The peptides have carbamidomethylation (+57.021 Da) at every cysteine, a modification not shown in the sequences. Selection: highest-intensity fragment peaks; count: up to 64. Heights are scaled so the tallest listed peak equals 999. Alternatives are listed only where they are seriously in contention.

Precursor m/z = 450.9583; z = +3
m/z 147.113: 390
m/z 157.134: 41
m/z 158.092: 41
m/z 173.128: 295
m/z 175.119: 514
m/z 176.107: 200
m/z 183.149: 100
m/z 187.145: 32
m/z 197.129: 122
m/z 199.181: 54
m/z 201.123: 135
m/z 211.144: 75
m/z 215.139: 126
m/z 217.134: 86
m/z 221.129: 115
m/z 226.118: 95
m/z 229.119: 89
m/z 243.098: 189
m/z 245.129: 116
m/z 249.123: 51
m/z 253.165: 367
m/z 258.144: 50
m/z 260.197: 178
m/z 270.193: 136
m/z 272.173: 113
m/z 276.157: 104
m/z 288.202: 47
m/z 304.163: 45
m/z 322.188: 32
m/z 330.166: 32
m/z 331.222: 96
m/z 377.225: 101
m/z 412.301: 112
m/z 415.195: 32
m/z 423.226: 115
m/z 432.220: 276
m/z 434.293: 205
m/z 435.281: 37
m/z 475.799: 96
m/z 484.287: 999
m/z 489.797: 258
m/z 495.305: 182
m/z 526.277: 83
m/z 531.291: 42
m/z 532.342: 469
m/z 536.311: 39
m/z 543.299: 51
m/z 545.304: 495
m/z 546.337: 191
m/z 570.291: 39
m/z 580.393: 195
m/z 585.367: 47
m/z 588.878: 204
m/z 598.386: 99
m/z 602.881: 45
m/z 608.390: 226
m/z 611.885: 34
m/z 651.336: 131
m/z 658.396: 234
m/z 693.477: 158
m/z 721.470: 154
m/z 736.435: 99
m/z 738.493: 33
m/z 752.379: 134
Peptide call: LRVDIRPQLLK
Conf.: confident, 99%
Also possible: none found
Modifications: none; Formula: C61H111N19O15; Precursor mass error: +1.7 ppm; Intensity explained: 31%; Bond coverage: 5 of 10; Order taken from the database: L1-R2, V3-D4, I5-Q8
Explained peaks:
| m/z | ion |
|---|---|
| 147.11 | y1 |
| 187.15 | y3^2 |
| 253.17 | b2-NH3 |
| 260.20 | y2 |
| 270.19 | b2 |
| 434.29 | y7^2 |
| 484.29 | b4 |
| 489.80 | b8^2 |
| 495.31 | internal IRPQ |
| 546.34 | b9^2 |
| 602.88 | b10^2 |

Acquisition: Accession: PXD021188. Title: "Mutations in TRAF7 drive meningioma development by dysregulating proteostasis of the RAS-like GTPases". This one is from Homo sapiens. Sample conditions: material: primary meningeal cells; extract: tryptic digest, total proteome. The protein sample was treated with trypsin for digestion. For these measurements the instrument was Q Exactive HF.